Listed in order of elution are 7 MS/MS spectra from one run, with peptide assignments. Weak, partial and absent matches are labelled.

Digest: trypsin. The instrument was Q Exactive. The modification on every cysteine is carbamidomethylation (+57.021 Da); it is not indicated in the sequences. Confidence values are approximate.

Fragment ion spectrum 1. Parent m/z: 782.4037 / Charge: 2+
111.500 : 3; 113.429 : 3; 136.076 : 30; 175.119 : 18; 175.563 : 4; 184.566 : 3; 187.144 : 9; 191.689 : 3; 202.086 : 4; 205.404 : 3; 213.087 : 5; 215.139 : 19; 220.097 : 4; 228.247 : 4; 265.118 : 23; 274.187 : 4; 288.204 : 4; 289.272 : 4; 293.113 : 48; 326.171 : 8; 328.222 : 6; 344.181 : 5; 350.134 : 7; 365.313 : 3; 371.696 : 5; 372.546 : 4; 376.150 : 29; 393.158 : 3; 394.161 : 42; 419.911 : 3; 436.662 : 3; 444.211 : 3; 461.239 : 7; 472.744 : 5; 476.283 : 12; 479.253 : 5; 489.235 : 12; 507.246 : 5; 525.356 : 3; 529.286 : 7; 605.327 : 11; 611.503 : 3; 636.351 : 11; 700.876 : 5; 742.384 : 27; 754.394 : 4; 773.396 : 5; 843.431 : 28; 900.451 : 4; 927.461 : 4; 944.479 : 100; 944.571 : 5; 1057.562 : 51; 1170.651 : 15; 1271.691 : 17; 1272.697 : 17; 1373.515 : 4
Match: no peptide assigned

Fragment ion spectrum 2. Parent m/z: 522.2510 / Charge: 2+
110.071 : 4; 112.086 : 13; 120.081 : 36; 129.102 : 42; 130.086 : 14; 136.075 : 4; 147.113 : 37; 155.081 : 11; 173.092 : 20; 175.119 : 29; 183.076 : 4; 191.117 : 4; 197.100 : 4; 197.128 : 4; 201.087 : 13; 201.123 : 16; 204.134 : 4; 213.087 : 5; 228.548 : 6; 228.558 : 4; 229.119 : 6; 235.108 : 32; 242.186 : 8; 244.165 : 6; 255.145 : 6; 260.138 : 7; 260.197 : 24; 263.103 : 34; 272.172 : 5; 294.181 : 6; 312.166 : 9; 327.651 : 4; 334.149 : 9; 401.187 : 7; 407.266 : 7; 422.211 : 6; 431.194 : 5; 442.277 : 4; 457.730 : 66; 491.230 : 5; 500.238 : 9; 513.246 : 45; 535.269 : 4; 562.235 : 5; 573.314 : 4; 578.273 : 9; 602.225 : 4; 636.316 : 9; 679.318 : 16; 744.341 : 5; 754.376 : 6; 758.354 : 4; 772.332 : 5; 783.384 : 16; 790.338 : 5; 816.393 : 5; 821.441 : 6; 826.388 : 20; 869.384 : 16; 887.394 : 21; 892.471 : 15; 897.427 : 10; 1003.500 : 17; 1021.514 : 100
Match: EAFTMIGPR with a sodium ion in place of a proton (+21.982 Da) (unlocalised) (prob. 65%)
Labelled peaks: 112.086 Imm-R-NH3 | 120.081 Imm-F | 175.119 y1 | 255.145 y2-NH3 | 272.172 y2 | 312.166 y3-NH3 | 442.277 y4 | 513.246 precursor-H2O 2+ | 573.314 y5 | 602.225 b5 | 744.341 a7 | 772.332 b7 | 821.441 y7 | 869.384 b8 | 892.471 y8

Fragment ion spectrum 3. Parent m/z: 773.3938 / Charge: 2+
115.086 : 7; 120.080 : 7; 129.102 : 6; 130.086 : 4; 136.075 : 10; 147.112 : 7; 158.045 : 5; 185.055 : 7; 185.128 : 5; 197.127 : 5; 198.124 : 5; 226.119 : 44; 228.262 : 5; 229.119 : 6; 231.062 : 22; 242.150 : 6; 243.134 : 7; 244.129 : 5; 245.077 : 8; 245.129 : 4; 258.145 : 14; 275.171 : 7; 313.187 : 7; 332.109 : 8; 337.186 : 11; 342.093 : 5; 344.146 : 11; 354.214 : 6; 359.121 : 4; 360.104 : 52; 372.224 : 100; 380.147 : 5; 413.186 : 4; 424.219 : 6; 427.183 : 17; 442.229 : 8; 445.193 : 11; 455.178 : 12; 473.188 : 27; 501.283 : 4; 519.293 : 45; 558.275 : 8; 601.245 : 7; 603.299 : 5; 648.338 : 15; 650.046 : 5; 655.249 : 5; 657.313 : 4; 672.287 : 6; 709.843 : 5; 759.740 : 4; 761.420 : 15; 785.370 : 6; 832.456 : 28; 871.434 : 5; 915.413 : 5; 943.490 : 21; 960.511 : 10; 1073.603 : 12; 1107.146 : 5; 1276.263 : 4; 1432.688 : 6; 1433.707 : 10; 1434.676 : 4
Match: IN(+0.98)DEIQALEFPQK (prob. 99%)
Mods: deamidation on N2
Formula: C69H108N16O24
Monoisotopic mass: 1544.7722 Da
Labelled peaks: 120.080 Imm-F | 129.102 y1-H2O | 130.086 y1-NH3 | 147.112 y1 | 185.128 int(AL) | 198.124 int(PQ-CO) | 226.119 int(PQ) | 229.119 b2 | 231.062 int(N(+0.98)D) | 242.150 int(IQ) | 243.134 int(EI) | 245.077 int(DE) | 245.129 int(FP) | 258.145 y2-NH3 | 275.171 y2 | 313.187 int(IQA) | 342.093 int(N(+0.98)DE-H2O) | 344.146 b3 | 354.214 y3-H2O | 360.104 int(N(+0.98)DE) | 372.224 y3 | 442.229 int(EIQA) | 445.193 a4 | 455.178 b4-H2O | 473.188 b4 | 501.283 y4-H2O | 519.293 y4 | 648.338 y5 | 761.420 y6 | 785.370 b7 | 832.456 y7 | 943.490 y8-NH3 | 960.511 y8 | 1073.603 y9 | 1432.688 y12

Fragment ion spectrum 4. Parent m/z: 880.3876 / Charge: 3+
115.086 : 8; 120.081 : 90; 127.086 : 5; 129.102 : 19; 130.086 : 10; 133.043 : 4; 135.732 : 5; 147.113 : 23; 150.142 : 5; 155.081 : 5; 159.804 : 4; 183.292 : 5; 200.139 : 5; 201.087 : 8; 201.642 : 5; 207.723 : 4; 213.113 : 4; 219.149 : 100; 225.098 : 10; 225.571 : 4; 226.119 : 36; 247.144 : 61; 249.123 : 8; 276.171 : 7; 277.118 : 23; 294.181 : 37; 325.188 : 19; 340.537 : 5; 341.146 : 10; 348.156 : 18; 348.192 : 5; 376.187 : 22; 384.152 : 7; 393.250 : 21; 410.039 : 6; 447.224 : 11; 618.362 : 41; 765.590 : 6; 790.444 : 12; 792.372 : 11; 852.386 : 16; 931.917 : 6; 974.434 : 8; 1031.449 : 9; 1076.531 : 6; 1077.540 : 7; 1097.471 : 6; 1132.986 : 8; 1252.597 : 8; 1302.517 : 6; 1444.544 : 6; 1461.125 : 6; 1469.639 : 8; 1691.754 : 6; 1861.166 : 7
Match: VFEAMNSYDLGCGPGGGDTAPQVFK, carrying a sodium ion in place of a proton (+21.982 Da) at an undetermined site (prob. 90%)
Labelled peaks: 120.081 Imm-F | 127.086 int(GP-CO) | 129.102 y1-H2O | 130.086 y1-NH3 | 133.043 Imm-C(cam) | 147.113 y1 | 155.081 int(GP) | 201.087 int(EA) | 219.149 a2 | 226.119 int(PQ) | 247.144 b2 | 249.123 int(FE-CO) | 276.171 y2-H2O | 277.118 int(FE) | 294.181 y2 | 325.188 int(PQV) | 348.156 int(FEA) | 348.192 a3 | 376.187 b3 | 393.250 y3 | 447.224 b4 | 618.362 y5 | 790.444 y7 | 974.434 y19 2+ | 1031.449 y20 2+ | 1252.597 y13 | 1469.639 y15

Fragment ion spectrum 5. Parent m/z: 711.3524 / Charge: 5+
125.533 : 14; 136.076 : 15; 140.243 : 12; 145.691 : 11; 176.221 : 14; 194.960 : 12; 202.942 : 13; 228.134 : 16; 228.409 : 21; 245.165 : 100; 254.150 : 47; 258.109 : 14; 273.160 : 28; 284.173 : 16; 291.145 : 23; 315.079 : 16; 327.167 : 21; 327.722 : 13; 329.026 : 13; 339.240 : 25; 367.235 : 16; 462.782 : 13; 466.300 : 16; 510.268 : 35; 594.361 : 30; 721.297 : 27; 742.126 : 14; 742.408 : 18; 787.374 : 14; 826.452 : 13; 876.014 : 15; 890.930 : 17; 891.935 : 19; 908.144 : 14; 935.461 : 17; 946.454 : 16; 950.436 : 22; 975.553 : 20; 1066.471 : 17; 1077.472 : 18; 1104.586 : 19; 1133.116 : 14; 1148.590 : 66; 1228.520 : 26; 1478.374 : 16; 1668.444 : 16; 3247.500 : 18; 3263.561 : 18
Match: ECVGFGAVQEVPVGLVQPASAILYDYYNPEHK isolated at M+3 (prob. 70%) / ECVGFGAVQEVPVGLVQ(+0.98)PASAILYDYYNPEHK isolated at M+2 (prob. 15%)
A deamidated peptide is hard to tell from a heavier isotope of the unmodified one.
Labelled peaks, taking the likeliest candidate: 136.076 Imm-Y | 228.134 int(GAV) | 254.150 int(PVG) | 284.173 y2 | 327.167 int(PASA) | 367.235 int(PVGL) | 466.300 int(PVGLV) | 510.268 y4 | 594.361 int(PVGLVQ) | 721.297 b7 | 787.374 y6 | 890.930 y15 2+ | 946.454 y16-NH3 2+ | 950.436 y7 | 1077.472 b10 | 1228.520 y9

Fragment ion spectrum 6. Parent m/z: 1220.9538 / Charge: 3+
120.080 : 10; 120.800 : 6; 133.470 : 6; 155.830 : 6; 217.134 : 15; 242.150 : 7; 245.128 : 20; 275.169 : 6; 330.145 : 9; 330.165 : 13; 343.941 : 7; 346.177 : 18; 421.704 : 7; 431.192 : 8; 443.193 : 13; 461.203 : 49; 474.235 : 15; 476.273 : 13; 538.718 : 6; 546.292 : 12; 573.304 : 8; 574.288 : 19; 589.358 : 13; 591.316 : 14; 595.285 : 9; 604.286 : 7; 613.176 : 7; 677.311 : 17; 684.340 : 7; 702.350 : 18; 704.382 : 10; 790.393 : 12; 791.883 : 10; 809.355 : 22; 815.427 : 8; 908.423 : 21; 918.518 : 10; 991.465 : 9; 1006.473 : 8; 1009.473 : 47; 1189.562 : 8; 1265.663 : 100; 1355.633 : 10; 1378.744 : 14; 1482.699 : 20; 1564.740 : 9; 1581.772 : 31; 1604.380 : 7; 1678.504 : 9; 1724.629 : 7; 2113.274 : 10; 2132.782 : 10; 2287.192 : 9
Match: NN(+0.98)QNSIHVTPTFQVPFTDLQIPSYTLDLSEIK (prob. 35%) / N(+0.98)NQNSIHVTPTFQVPFTDLQIPSYTLDLSEIK (prob. 30%) / NNQN(+0.98)SIHVTPTFQVPFTDLQIPSYTLDLSEIK (prob. 20%)
These differ only in where the modification sits.
Labelled peaks, taking the likeliest candidate: 120.080 Imm-F | 217.134 int(PF-CO) | 242.150 int(LQ) | 245.128 int(PF) | 330.145 a3 | 330.165 int(TDL) | 346.177 int(PTF) | 461.203 int(PFTD) | 474.235 int(PTFQ) | 476.273 y4 | 573.304 int(PTFQV) | 574.288 int(PFTDL) | 589.358 y5 | 595.285 b11-H2O 2+ | 604.286 b11 2+ | 677.311 int(PSYTLD) | 702.350 int(PFTDLQ) | 704.382 y6 | 809.355 b7 | 908.423 b8 | 918.518 y8 | 991.465 b9-H2O | 1009.473 b9 | 1189.562 b11-H2O | 1265.663 y11 | 1378.744 y12 | 1482.699 b13 | 1564.740 b14-NH3 | 1581.772 b14

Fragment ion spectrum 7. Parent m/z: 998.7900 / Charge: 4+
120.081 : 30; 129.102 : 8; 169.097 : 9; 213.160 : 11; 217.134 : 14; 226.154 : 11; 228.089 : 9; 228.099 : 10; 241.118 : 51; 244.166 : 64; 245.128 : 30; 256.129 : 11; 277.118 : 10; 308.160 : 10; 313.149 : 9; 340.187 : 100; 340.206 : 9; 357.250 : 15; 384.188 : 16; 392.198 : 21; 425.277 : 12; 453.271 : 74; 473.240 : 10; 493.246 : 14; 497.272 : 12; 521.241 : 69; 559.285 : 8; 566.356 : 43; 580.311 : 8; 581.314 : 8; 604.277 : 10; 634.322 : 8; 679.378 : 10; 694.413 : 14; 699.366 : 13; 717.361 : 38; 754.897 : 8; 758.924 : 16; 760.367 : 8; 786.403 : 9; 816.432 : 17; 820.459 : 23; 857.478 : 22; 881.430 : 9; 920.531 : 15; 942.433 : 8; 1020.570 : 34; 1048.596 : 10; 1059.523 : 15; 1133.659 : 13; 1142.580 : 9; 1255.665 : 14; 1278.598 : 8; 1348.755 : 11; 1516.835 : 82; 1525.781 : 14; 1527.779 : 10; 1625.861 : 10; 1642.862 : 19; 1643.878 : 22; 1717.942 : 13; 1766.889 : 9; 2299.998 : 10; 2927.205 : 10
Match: (+26.02)-VDVLIQYSKPEASSVPFFEITVPASQLTVSQFTLPK (prob. 40%)
Labelled peaks: 120.081 Imm-F | 129.102 y1-H2O | 169.097 int(PA) | 213.160 int(VL) | 217.134 int(PF-CO) | 226.154 y2-H2O | 241.118 b2 | 244.166 y2 | 245.128 int(PF) | 256.129 int(PAS) | 277.118 int(FE) | 340.187 b3 | 357.250 y3 | 384.188 int(PASQ) | 392.198 int(PFF) | 425.277 a4 | 453.271 b4 | 497.272 int(PASQL) | 521.241 int(PFFE) | 566.356 b5 | 634.322 int(PFFEI) | 694.413 b6 | 758.924 y14 2+ | 820.459 y7 | 857.478 b7 | 1020.570 y9 | 1133.659 y10 | 1348.755 y12 | 1516.835 y14 | 1525.781 b14-H2O | 1642.862 b15 | 1643.878 b15 isotope